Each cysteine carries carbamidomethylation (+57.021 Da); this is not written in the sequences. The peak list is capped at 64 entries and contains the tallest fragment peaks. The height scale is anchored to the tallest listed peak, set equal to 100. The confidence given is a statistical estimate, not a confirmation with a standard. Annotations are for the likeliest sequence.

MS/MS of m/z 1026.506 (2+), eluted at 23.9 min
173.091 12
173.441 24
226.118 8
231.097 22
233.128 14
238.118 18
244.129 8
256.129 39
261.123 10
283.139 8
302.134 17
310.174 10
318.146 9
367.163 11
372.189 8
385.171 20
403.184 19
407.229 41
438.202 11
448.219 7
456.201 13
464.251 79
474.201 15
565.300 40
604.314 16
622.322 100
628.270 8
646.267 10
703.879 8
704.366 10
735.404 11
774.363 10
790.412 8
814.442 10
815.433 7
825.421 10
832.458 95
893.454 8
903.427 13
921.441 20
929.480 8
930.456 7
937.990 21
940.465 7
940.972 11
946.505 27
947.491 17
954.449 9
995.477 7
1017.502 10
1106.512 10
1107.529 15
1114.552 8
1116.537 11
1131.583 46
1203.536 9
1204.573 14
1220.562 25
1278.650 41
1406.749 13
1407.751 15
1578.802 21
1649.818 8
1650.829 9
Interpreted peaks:
* 310.17 = y2
* 407.23 = y3
* 464.25 = y4
* 565.30 = y5
* 622.32 = y6
* 735.40 = y7
* 832.46 = y8
* 946.51 = y9
* 1131.58 = y11
* 1278.65 = y12
* 1406.75 = y13
* 703.88 = y13(2+)
* 1578.80 = y15
* 1649.82 = y16
* 825.42 = y16(2+)
* 940.47 = y18(2+)
* 173.09 = b2
* 403.18 = b4
* 646.27 = b7
* 774.36 = b8
* 921.44 = b9
* 1106.51 = b11
* 1220.56 = b12
* 604.31 = y6-H2O
* 814.44 = y8-H2O
* 815.43 = y8-NH3
* 929.48 = y9-NH3
* 1114.55 = y11-NH3
* 256.13 = b3-H2O
* 385.17 = b4-H2O
* 903.43 = b9-H2O
* 1203.54 = b12-NH3
* 1017.50 = precursor-H2O(2+)
* 231.10 = int. TE
* 233.13 = int. PY-CO
* 244.13 = int. DK
* 261.12 = int. PY
* 302.13 = int. TEA
* 318.15 = int. GPY
* 372.19 = int. AGDK
* 448.22 = int. GDKF
* 940.97 = y18(2+) isotope
* 1407.75 = y13 isotope
* 1650.83 = y16 isotope
Ranked matches:
1. ATTEAGDKFGQNPIGTGPYK 99%
Mods: none
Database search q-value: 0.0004
Taxon: Fusobacterium nucleatum

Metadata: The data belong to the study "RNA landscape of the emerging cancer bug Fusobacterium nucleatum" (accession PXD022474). This one is from Fusobacterium nucleatum subsp. nucleatum ATCC 23726. Digested with trypsin. Measured on Orbitrap Fusion (HCD).